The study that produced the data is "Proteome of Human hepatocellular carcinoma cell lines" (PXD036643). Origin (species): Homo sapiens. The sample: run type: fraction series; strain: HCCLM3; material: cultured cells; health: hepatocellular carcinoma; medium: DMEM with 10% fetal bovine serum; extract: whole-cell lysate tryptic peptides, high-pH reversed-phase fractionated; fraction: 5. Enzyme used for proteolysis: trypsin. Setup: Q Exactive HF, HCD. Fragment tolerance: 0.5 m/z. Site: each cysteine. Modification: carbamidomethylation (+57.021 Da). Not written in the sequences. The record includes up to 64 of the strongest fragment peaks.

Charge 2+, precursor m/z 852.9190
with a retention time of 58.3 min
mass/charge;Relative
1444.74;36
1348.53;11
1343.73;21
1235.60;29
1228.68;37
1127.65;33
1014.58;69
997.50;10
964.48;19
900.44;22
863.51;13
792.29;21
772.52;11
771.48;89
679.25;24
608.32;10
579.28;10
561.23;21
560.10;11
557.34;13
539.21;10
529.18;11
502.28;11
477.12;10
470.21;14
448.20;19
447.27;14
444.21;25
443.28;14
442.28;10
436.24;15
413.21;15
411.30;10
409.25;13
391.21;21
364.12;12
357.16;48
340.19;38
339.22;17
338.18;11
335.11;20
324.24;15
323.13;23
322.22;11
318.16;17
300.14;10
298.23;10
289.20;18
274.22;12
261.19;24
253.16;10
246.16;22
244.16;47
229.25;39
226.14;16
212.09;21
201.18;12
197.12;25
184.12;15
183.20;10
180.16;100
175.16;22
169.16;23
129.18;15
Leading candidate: NNQLGDVTALCQFPK (very high)
Molecular formula: C73H117N21O24S | Monoisotopic mass: 1703.8301 Da | Precursor mass error: -3.9 ppm | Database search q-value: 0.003 | Source protein: Leucine-rich repeat and WD repeat-containing protein 1 (LRWD1, Q9UFC0) | Protein positions: 78-92 | Species: Homo sapiens | Specificity: one end was not made by the enzyme
Marked peaks:
| m/z | ion |
|---|---|
| 357.16 | b3 |
| 244.16 | y2 |
| 229.25 | b2 |
| 340.19 | b3-NH3 |
| 1444.74 | b13-NH3 |
| 1235.60 | y11 |
| 679.25 | y5 |
| 391.21 | y3 |
| 212.09 | b2-NH3 |
| 792.29 | y6 |
| 964.48 | y8 |
| 339.22 | b3-H2O |
| 226.14 | y2-H2O |
| 129.18 | y1-H2O |
| 470.21 | b4 |
| 863.51 | y7 |
| 201.18 | a2 |
| 502.28 | y4-NH3 |
| 442.28 | a4 |